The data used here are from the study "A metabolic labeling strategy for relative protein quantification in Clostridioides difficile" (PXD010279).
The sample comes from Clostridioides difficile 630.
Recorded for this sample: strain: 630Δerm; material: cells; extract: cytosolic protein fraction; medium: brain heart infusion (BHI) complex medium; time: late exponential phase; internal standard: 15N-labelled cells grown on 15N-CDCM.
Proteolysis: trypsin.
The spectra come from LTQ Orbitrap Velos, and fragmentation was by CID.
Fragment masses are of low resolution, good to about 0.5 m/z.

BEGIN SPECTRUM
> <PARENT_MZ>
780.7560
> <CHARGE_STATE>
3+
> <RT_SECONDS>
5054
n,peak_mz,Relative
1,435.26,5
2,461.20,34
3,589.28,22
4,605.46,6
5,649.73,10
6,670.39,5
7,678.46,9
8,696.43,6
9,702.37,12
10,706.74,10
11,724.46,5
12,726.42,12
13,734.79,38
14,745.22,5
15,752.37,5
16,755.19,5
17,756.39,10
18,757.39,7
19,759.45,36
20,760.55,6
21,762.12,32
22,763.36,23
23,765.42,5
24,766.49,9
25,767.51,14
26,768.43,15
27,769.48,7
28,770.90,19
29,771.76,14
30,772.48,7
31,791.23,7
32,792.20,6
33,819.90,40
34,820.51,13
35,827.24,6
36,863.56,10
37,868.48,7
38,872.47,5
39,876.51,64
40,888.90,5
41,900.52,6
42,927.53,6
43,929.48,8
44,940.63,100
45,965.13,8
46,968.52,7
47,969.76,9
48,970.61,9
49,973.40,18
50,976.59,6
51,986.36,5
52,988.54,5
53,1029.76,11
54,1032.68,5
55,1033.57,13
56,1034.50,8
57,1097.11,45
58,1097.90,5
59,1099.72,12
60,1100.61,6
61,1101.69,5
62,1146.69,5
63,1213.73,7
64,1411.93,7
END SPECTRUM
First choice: SLEEVIQKLEELGLGLKPSEE, probability 0.99
Mods: none; Elemental formula: C103H174N24O37; Theoretical neutral mass: 2339.2472 Da; Precursor mass error: -0.4 ppm; Intensity explained: 51%; Cleavages seen: 10 of 20; Stretches of unproven order: S1-K8, L9-E11, P18-S19
Labelled peaks: 461.20 y4, 589.28 y5, 649.73 b11^2+, 702.37 y6, 706.74 b12^2+, 734.79 b13^2+, 759.45 y7, 760.55 y7 isotope, 819.90 b15^2+, 872.47 y8, 876.51 b16^2+, 927.53 b8, 929.48 y9, 940.63 b17^2+, 1032.68 b19^2+, 1097.11 b20^2+, 1411.93 b12